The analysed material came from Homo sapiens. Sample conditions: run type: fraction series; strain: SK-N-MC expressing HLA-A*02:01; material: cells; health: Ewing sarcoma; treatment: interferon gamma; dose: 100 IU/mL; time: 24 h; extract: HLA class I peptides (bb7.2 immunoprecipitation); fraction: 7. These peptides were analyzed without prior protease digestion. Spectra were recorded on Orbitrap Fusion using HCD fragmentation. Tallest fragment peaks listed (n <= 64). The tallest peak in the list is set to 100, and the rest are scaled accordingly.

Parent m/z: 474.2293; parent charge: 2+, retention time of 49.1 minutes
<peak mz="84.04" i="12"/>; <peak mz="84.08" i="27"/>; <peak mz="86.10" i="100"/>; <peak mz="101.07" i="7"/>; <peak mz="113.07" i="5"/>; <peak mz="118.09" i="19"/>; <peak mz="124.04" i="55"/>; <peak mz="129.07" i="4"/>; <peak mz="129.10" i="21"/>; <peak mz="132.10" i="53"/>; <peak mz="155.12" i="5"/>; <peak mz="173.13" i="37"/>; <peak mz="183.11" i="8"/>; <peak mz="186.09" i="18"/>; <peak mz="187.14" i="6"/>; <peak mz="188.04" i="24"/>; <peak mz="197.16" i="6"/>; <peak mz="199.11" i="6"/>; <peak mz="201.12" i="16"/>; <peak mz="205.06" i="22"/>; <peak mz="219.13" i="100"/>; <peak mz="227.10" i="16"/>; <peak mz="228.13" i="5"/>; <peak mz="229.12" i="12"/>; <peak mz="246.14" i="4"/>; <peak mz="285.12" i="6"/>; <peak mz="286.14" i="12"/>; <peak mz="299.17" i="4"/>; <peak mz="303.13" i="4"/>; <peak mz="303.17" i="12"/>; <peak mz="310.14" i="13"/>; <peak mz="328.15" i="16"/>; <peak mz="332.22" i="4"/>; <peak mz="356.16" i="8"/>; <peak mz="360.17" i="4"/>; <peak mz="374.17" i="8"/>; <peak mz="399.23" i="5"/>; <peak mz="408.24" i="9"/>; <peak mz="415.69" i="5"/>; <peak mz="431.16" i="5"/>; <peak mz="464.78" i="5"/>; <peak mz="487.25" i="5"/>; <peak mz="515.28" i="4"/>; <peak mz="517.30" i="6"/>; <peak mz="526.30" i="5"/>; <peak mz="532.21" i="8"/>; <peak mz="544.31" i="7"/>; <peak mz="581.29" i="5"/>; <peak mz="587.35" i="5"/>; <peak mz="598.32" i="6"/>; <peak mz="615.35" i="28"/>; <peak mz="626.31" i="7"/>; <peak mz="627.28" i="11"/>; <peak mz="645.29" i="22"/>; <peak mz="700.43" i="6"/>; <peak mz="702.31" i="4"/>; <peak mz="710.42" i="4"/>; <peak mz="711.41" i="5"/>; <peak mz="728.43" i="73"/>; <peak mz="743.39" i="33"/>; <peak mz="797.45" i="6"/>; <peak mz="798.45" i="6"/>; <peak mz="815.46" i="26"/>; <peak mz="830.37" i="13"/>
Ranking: {"GM[+15.9949]PETLGQV": "99%"}
PTMs: oxidation on M2
Theoretical neutral mass: 946.4430 Da
Precursor mass error: +1.1 ppm
Bonds covered: 6 of 8
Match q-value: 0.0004
Protein: TELO2-interacting protein 2 (TTI2, Q6NXR4)
Protein positions: 77-85
Organism: Homo sapiens
Order taken from the database: G1-M2, P3-E4
Fragment annotation: Imm-L/I = 86.10 | y(7) = 743.39 | b(2) = 205.06 | b(6) = 645.29 | y(1) = 118.09 | internal PET = 328.15 | internal PET-H2O = 310.14 | b(8) = 830.37 | y(3)-NH3 = 286.14 | y(3) = 303.17 | Imm-E-H2O = 84.04 | y(2)-NH3 = 229.12 | b(6)-H2O = 627.28 | b(5) = 532.21 | Imm-Q = 101.07 | internal PETLGQ = 626.31 | y(5) = 517.30 | y(2)-H2O = 228.13 | y(4)-NH3 = 399.23 | b(4) = 431.16 | b(6)-CH4SO = 581.29 | b(7) = 702.31 | y(2) = 246.14 | internal LGQ = 299.17
Probably co-isolated: KISNTAISI (2+), giving y(1) = 132.10 | y(2) = 219.13 | y(3) = 332.22 | b(5) = 544.31 | b(6) = 615.35 | b(7) = 728.43 | b(8) = 815.46